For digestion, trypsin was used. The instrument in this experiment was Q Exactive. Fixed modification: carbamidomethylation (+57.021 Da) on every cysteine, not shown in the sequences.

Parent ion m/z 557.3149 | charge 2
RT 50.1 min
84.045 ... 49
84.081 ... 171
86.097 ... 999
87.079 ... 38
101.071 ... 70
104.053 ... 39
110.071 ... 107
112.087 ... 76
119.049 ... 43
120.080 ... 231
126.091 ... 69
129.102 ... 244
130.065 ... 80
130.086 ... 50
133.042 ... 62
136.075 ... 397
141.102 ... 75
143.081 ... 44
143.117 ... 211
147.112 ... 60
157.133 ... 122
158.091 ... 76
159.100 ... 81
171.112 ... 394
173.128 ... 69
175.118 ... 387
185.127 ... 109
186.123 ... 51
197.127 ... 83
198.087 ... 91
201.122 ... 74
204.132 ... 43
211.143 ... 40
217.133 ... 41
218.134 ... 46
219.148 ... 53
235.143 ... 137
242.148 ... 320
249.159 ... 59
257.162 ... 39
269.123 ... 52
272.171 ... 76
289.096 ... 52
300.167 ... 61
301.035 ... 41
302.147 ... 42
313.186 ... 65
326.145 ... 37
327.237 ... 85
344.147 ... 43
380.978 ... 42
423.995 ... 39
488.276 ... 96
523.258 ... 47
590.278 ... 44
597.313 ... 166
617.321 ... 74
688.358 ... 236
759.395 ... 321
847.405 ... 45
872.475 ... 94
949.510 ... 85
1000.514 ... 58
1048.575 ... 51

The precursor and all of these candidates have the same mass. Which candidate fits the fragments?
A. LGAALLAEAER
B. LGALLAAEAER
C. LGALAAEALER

C: LGALAAEALER. Compare the matched b and y ions: 6 for A, 5 for B and 8 for C.

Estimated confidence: 99%
Peak annotations: [(84.045, "Imm-E-H2O"), (86.097, "Imm-L/I"), (112.087, "Imm-R-NH3"), (143.081, "internal-AA"), (143.117, "a2+"), (157.133, "internal-AL-CO"), (158.091, "y1-NH3+"), (171.112, "b2+"), (175.118, "y1+"), (185.127, "internal-AL"), (242.148, "b3+"), (313.186, "internal-GALA"), (488.276, "y4+"), (617.321, "y5+"), (688.358, "y6+"), (759.395, "y7+"), (872.475, "y8+")]